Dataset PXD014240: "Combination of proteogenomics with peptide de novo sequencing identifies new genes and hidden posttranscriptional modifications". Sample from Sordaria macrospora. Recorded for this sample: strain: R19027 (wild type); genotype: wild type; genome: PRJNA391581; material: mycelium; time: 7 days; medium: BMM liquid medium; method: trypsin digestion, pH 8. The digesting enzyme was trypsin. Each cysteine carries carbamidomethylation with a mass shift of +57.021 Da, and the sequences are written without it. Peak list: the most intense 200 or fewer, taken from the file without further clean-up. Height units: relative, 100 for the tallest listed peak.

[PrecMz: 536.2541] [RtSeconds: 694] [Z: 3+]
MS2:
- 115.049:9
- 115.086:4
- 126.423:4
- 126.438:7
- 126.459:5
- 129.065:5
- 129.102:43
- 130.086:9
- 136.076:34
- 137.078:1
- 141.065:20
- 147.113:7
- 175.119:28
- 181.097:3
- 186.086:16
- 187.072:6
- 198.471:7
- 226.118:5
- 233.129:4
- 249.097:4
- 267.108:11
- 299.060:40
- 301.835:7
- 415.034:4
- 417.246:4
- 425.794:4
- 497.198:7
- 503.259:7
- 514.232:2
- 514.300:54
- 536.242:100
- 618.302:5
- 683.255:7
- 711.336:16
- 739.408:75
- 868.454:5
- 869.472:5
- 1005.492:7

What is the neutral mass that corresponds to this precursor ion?
Computed: 1605.740 Da. Method: (m/z − 1.00728) × 3.

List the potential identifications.
GGAGETEHEPQPLER
Assignment confidence: secure

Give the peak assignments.
- y1, 175.119
- y3, 417.246
- y4, 514.300
- y6, 739.408
- y7, 868.454
- y8, 1005.492
- y8++, 503.259
- y10++, 618.302
- y12++, 711.336
- b2, 115.049
- b3, 186.086
- int GA, 129.065
- int GE, 187.072
- int PQ, 226.118
- int EH-H2O, 249.097
- int EH, 267.108
- int ETEH, 497.198

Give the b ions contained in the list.
b2 and b3.

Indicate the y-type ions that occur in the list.
y1, y3, y4, y6, y7, y8, y10 and y12.

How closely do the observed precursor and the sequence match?
Theoretical m/z 536.2534; mass error +1.3 ppm.